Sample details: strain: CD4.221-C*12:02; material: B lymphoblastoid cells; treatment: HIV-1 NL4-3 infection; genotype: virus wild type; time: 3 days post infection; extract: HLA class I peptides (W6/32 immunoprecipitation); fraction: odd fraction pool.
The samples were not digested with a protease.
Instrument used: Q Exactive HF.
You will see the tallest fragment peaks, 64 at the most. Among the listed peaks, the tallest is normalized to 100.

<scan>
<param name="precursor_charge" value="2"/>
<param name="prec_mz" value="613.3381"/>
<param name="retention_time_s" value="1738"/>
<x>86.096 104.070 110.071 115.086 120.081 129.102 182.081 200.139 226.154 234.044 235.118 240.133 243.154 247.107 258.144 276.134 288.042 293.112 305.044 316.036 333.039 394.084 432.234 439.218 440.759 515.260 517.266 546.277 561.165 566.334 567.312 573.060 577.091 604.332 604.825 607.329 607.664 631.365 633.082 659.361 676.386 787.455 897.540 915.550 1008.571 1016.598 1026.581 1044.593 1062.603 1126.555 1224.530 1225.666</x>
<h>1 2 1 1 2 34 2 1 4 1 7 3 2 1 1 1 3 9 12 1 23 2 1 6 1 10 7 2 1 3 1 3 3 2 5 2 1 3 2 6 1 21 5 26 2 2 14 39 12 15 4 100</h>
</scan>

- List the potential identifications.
  FQRNIKKEY
Conf.: 0.99

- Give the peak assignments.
  imm(L/I): 86.096
imm(F): 120.081
y1: 182.081
b2: 276.134
y2-H2O: 293.112
b3: 432.234
y3: 439.218
b4: 546.277
y4: 567.312
precursor-H2O 2+: 604.332
precursor-NH3 2+: 604.825
a5: 631.365
b5: 659.361
b6: 787.455
b7-H2O: 897.540
b7: 915.550
a8: 1016.598
b8-H2O: 1026.581
b8: 1044.593
precursor: 1225.666